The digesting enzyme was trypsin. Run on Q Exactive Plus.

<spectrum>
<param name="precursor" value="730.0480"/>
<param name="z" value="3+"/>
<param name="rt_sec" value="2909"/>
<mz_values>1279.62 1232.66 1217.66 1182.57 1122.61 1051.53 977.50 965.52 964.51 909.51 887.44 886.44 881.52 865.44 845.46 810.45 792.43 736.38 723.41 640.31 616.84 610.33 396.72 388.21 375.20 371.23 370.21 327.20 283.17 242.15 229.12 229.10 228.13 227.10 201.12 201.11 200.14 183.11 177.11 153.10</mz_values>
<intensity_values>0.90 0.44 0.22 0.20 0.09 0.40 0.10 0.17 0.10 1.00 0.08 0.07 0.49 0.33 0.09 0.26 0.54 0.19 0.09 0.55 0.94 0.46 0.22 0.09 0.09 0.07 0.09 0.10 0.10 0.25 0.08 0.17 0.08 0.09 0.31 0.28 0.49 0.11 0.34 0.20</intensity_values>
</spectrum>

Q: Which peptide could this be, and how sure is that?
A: RIPNEISVPMSVEFEELAK (high, 99%)

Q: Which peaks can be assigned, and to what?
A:
y2-H2O 200.14
internal PM-CO 201.11
y2-NH3 201.12
internal PM 229.10
internal VE 229.12
b7-H2O²⁺ 396.72
b5 610.33
y11²⁺ 640.31
b6 723.41
y6 736.38
b7-H2O 792.43
b7 810.45
a8 881.52
b8 909.51
y8 964.51
y9 1051.53
y10 1182.57
y11 1279.62

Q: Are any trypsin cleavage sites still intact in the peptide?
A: Yes: after R1 (1 in all).

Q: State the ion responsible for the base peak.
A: The peak at m/z 909.51 is the ion b8, which here means the first 8 residues (RIPNEISV), charge 1+.